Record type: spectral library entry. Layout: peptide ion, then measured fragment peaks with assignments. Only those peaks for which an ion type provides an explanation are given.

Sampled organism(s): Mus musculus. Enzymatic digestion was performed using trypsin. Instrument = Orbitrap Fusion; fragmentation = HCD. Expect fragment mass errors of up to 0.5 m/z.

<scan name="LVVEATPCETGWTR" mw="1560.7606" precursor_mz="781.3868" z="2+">
<mz_array>175.1 185.1 213.1 312.3 413.3 441.2 475.1 552.3 620.3 666.3 949.4 950.4 1050.4 1051.4 1121.5 1122.5 1232.4 1250.5 1251.5 1349.6 1350.6</mz_array>
<intensity_array>0.060 0.395 0.504 0.174 0.101 0.127 0.109 0.075 0.067 0.059 1.000 0.604 0.455 0.208 0.391 0.246 0.076 0.336 0.223 0.286 0.154</intensity_array>
<ann>"y1" "a2" "b2" "b3" "a4" "b4" "y8^2" "y10-18^2" "y5" "y12-18^2" "y8" "y8+i" "y9" "y9+i" "y10" "y10+i" "y11-18" "y11" "y11+i" "y12" "y12+i"</ann>
</scan>
Probability: 99%

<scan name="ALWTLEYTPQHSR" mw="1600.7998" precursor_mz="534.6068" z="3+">
<mz_array>157.0 159.0 262.2 312.7 399.1 509.3 527.2 607.4 616.2 624.3 625.3 700.4 725.3 888.4 1017.5 1018.6 1130.5 1131.5</mz_array>
<intensity_array>1.000 0.844 0.126 0.284 0.116 0.105 0.092 0.092 0.167 0.602 0.183 0.130 0.181 0.177 0.282 0.097 0.147 0.101</intensity_array>
<ann>"a2 or y1-18" "imm W" "y2" "y5^2" "y3" "y8^2 or y4-18" "y4" "y10-18^2 or y5-17" "y10^2" "y5" "y5+i" "y11-18^2" "y6" "y7" "y8" "y8+i" "y9" "y9+i"</ann>
</scan>
Probability: 99%